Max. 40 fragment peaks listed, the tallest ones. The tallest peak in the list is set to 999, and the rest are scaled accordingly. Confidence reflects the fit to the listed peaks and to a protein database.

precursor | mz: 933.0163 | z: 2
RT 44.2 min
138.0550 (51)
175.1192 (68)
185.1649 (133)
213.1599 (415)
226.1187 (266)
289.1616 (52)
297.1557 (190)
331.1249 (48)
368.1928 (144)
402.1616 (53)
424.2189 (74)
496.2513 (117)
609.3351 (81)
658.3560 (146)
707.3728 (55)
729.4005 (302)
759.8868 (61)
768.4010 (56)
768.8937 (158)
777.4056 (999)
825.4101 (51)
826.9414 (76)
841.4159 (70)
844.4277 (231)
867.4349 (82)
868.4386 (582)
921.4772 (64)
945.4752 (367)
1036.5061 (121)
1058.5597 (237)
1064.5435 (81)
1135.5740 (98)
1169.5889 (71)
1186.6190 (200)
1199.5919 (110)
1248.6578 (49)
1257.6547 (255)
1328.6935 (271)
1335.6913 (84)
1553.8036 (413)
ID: VLVPQAAQLTN[+0.9840]AQQLNR, probability 0.99
Elemental formula: C80H137N25O26
Precursor error: +0.7 ppm
Explained intensity: 73%
Cleavages seen: 11 of 16
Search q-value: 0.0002
Measured neutral mass: 1864.018 Da
Order not shown by the fragments: V1-L2, P4-Q5, A12-L15
Annotation:
y1 +R: 175.1192
y2 +N: 289.1616
y6: 729.4005
y7 +N[+0.9840]: 844.4277
y8 +T: 945.4752
y9 +L: 1058.5597
y10 +Q: 1186.6190
y11 +A: 1257.6547
y12 +A: 1328.6935
y14 +PQ: 1553.8036
y14^2: 777.4056
y15^2 +V: 826.9414
b2 +VL: 213.1599
y10-17: 1169.5889
y14-18^2: 768.4010
y14-17^2: 768.8937
a2: 185.1649
internal PQ: 226.1187
internal PQA: 297.1557
internal PQAA: 368.1928
internal PQAAQ: 496.2513
internal PQAAQL: 609.3351

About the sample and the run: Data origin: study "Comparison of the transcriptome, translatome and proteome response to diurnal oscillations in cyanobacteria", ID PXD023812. Species of origin: Synechocystis sp. PCC 6803 substr. GT-I. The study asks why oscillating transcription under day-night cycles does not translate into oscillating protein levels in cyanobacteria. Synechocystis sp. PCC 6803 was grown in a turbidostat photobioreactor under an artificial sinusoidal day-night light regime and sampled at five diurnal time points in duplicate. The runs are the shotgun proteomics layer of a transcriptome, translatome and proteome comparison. The sample: strain: PCC 6803 substrain GT-I; material: cells; medium: BG-11; setting: turbidostat photobioreactor, artificial day-night light regime, 7% CO2. Enzyme: trypsin. Measured on Q Exactive HF (HCD).